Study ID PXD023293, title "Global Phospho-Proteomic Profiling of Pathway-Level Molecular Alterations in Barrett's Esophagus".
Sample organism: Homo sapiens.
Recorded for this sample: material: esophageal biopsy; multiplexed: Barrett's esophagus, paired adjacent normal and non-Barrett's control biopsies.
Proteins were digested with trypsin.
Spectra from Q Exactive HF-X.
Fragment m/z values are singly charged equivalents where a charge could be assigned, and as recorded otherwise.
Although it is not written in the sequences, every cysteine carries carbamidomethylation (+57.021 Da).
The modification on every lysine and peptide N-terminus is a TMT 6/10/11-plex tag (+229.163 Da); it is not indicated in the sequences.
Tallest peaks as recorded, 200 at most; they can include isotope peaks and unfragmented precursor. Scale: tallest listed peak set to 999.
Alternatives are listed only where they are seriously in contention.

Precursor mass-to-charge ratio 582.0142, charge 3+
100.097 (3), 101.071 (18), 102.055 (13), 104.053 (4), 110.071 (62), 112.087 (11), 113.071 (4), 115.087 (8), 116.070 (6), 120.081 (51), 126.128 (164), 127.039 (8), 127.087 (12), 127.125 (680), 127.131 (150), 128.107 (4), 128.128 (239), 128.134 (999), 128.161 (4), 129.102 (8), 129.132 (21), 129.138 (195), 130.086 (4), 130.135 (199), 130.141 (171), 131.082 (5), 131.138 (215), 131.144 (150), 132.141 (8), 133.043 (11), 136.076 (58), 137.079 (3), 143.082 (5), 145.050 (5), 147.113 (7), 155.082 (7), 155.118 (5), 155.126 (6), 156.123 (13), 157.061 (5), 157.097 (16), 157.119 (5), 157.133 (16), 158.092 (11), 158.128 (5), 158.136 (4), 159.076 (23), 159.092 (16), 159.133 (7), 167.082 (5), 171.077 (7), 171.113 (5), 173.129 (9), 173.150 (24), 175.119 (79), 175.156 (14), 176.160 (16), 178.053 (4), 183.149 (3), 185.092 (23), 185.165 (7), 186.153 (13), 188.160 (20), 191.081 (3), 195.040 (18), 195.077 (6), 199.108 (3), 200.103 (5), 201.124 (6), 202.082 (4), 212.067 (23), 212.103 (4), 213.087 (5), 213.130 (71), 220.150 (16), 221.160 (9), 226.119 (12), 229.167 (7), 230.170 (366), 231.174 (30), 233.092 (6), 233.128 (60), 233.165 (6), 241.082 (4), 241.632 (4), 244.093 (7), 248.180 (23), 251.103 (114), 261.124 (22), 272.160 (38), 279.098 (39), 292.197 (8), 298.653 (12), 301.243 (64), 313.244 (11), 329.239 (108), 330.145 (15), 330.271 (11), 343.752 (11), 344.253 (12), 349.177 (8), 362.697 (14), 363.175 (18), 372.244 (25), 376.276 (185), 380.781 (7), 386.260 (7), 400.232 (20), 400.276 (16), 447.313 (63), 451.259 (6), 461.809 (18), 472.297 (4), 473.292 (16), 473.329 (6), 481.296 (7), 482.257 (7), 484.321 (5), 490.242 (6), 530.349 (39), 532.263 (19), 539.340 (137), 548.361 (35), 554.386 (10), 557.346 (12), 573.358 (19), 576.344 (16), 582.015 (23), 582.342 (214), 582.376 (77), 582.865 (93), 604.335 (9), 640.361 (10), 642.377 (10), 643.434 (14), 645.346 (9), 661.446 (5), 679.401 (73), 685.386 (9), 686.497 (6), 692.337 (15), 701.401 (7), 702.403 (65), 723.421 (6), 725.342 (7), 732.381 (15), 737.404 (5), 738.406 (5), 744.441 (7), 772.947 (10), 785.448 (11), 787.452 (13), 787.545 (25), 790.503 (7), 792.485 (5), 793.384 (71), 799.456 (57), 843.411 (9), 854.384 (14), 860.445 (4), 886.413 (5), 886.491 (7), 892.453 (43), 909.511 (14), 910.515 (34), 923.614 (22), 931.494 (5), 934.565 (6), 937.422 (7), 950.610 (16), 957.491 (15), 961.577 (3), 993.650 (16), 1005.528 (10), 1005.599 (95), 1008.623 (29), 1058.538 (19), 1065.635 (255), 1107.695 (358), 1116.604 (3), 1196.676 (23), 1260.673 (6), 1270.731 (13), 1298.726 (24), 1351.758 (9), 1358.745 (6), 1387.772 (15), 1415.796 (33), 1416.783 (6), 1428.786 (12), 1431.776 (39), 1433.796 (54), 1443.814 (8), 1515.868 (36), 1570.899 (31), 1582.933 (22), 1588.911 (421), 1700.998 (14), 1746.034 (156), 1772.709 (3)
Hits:
#1 VKTYDMTAK, 99%
Chemical formula: C70[13C]12H137N14[15N]3O21S
Calculated monoisotopic mass: 1743.0209 Da
Precursor error: -0.1 ppm
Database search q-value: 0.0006
Protein: Intermembrane lipid transfer protein VPS13C (VPS13C, Q709C8)
Protein positions: 1463-1471
Residues the ladder does not order: none
Annotation: y1+ 376.28; y2+ 447.31; y3+ 548.36; y4+ 679.40; y6+ 957.49; y7+ 1058.54; y8+ 1415.80; b1+ 329.24; b2+ 686.50; b2++ 343.75; b3+ 787.55; b4+ 950.61; b5+ 1065.64; b6+ 1196.68; y3-H2O+ 530.35; b7-H2O++ 640.36; a1+ 301.24; precursor-NH3+++ 576.34; precursor+++ 582.02; KTYD internal 737.40; immonium M 104.05; immonium Y 136.08; whole tag 230.17; tag reporter 126.13; tag reporter 127.13; tag reporter 127.13; tag reporter 128.13; tag reporter 128.13; tag reporter 129.13; tag reporter 129.14; tag reporter 130.14; tag reporter 130.14; tag reporter 131.14; tag reporter 131.14; tag reporter iso1 132.14; immonium Y iso1 137.08; whole tag iso1 231.17